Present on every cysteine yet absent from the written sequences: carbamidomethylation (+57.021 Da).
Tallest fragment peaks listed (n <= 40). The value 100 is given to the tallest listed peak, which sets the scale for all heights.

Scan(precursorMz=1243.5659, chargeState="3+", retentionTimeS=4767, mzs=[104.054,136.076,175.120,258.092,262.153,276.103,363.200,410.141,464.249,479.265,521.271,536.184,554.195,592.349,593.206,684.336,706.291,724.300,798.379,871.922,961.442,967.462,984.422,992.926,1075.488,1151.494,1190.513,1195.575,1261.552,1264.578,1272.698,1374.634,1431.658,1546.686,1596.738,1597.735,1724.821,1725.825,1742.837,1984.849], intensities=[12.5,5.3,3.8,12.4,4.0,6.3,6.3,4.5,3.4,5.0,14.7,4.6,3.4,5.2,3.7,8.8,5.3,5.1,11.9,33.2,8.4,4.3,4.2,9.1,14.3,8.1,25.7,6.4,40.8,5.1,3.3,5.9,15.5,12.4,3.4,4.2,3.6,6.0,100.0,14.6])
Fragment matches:
- 104.05: immonium M
- 136.08: immonium Y
- 175.12: y1
- 258.09: internal GSM-H2O
- 262.15: y2
- 276.10: internal GSM
- 363.20: y3
- 410.14: internal MYD
- 464.25: y4
- 521.27: y5
- 684.34: y6
- 798.38: y7
- 961.44: y8
- 984.42: y18-NH3^2
- 992.93: y18^2
- 1075.49: y9
- 1190.51: y10
- 1261.55: y11
- 1374.63: y12
- 1431.66: y13
- 1546.69: y14
- 1984.85: y18
First choice: QKSKSSQSSTLSHSN(deam)RGSMYDGLADNYNYGTTSR [very low]; or Q(deam)KSKSSQSSTLSHSNRGSMYDGLADNYNYGTTSR [very low]; or QKSKSSQ(deam)SSTLSHSNRGSMYDGLADNYNYGTTSR [very low]; or QKSKSSQSSTLSHSNRGSMYDGLADNYNYGTTSR selected as M+1 [very low]
Observed mass: 3727.676 Da

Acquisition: The sample under study is from Homo sapiens. Conditions of this sample: material: saliva; clinical group: healthy. The peptides result from digestion with trypsin. MS2 fragmentation method: HCD.